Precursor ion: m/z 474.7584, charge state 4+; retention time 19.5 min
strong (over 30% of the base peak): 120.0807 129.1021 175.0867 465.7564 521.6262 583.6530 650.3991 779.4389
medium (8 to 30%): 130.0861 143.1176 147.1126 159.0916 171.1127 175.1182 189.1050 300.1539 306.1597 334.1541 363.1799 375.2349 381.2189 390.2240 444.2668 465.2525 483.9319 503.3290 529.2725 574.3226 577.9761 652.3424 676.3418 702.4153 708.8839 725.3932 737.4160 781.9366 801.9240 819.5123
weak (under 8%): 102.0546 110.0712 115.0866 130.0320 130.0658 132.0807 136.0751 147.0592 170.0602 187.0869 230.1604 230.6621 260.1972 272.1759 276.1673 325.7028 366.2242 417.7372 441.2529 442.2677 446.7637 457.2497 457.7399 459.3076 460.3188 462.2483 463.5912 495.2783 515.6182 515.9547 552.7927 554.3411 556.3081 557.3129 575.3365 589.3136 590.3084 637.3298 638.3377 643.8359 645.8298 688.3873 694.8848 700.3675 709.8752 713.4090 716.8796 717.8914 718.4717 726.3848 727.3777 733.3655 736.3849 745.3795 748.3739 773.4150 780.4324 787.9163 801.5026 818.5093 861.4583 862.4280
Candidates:
* FWLYRNEGKKDQALK (almost certain, 99%)
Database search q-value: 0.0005
From protein: Glycosyl hydrolase family 98 putative carbohydrate-binding module domain-containing protein (Amuc_0026, B2UL84)
Neutral mass: 1895.004 Da
What each peak is: 147.1126 = y1; 260.1972 = y2; 574.3226 = y5; 702.4153 = y6; 444.2668 = y8 2+; 725.3932 = y12 2+; 483.9319 = y12 3+; 781.9366 = y13 2+; 521.6262 = y13 3+; 583.6530 = y14 3+; 334.1541 = b2; 129.1021 = y1-H2O; 130.0861 = y1-NH3; 442.2677 = y4-NH3; 556.3081 = y5-H2O; 716.8796 = y12-NH3 2+; 862.4280 = b6-H2O; 306.1597 = a2; 102.0546 = imm E; 120.0807 = imm F; 136.0751 = imm Y; 159.0916 = imm W
Another precursor seems to contribute: GLEFKVTR (2+), giving 171.1127 = b2; 175.1182 = y1; 276.1673 = y2; 300.1539 = b3; 375.2349 = y3; 503.3290 = y4; 650.3991 = y5; 779.4389 = y6

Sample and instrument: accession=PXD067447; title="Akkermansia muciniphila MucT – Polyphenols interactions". This sample is of Akkermansia muciniphila ATCC BAA-835 origin. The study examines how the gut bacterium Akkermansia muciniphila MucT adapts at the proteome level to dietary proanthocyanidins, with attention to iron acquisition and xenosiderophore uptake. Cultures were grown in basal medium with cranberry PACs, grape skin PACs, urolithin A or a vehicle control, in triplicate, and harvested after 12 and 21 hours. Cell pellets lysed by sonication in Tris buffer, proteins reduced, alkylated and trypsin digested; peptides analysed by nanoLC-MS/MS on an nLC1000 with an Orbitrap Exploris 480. The sample: strain: MucT (ATCC BAA-835); material: cells; medium: basal medium; treatment: vehicle control; time: 12 h. Proteolysis was carried out with trypsin. Spectra were acquired by HCD fragmentation; the instrument was Orbitrap Exploris 480.